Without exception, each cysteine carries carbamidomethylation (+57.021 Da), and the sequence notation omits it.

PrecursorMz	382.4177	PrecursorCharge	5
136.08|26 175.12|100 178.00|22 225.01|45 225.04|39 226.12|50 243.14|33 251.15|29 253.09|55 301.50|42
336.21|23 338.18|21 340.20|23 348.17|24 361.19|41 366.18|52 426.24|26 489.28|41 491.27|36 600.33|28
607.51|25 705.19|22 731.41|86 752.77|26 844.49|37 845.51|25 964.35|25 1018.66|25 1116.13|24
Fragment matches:
ion	m/z
y1 +R	175.12
y3 +AD	361.19
y4 +K	489.28
y6 +LE	731.41
y7 +L	844.49
y8^2 +H	491.27
b6	600.33
internal IDH	366.18
Possible sequences:
- VSDKLGVIDHLLEKADR	0.90
Formula: C83H142N24O27; Precursor error: +2.3 ppm; Backbone bonds with an ion: 7 of 16; Protein: Phosphoglycerate kinase (pgk, A0ABY6I3F0); Position in protein: 203-219; Order taken from the database: V1-G6, V7-D9, L12-E13, A15-D16

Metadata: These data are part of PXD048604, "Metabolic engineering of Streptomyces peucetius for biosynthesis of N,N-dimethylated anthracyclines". This one is from Streptomyces peucetius subsp. caesius. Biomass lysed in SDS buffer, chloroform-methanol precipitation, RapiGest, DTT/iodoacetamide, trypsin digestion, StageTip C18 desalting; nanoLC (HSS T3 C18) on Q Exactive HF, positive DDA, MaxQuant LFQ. Cleavage enzyme: trypsin. Data were collected with HCD fragmentation on Q Exactive HF.